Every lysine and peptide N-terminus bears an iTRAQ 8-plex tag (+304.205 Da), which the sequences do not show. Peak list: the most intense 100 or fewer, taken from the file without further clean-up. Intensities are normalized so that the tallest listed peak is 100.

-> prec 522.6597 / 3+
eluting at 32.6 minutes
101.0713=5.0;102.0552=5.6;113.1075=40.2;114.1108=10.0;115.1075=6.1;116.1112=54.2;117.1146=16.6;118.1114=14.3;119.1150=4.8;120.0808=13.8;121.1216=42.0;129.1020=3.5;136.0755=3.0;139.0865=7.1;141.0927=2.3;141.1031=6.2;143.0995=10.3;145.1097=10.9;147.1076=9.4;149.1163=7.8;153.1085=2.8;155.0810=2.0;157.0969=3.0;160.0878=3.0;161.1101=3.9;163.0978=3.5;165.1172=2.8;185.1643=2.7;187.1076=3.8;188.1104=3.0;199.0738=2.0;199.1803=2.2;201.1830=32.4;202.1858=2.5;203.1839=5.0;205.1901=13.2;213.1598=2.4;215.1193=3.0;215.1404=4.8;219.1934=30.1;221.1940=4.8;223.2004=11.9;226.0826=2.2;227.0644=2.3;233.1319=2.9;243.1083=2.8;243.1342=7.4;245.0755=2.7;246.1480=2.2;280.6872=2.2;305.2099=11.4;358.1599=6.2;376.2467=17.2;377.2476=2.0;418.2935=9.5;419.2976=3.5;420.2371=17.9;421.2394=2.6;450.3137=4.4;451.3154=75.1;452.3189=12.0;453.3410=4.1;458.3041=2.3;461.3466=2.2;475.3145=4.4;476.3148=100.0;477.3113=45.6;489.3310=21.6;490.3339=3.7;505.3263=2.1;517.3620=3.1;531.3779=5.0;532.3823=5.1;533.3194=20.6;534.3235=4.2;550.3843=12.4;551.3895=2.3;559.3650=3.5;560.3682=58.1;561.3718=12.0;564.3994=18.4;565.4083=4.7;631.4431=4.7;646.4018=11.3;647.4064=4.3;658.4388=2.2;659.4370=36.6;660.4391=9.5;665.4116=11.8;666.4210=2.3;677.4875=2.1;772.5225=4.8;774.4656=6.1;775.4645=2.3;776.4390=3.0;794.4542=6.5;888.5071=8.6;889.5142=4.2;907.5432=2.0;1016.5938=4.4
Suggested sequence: ALAVLEDVK 99%
Mass error: -4.9 ppm
Share of listed intensity explained: 49%
Cleavages seen: 8 of 8
Annotated peaks:
451.3154  y1
550.3843  y2
665.4116  y3
794.4542  y4
907.5432  y5
376.2467  b1
489.3310  b2
560.3682  b3
659.4370  b4
772.5225  b5
1016.5938  b7
776.4390  y4-H2O
532.3823  a3
631.4431  a4
358.1599  internal LED
102.0552  immonium E
305.2099  whole tag
113.1075  tag reporter
114.1108  tag reporter
115.1075  tag reporter
116.1112  tag reporter
117.1146  tag reporter
118.1114  tag reporter
119.1150  tag reporter
121.1216  tag reporter
377.2476  b1 isotope
452.3189  y1 isotope
490.3339  b2 isotope
551.3895  y2 isotope
561.3718  b3 isotope
660.4391  b4 isotope
666.4210  y3 isotope

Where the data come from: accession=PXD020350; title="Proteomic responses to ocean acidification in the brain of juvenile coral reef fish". Material from Acanthochromis polyacanthus was analysed. Conditions of this sample: material: whole brain; time: juvenile, 5 weeks old; extract: protein, tryptic peptides, SCX fractionated; mixed channels: control and elevated CO2 (short-term, long-term, inter-generational) for sensitive and tolerant parental phenotypes. Proteolysis: trypsin. Mass spectrometer: Q Exactive HF.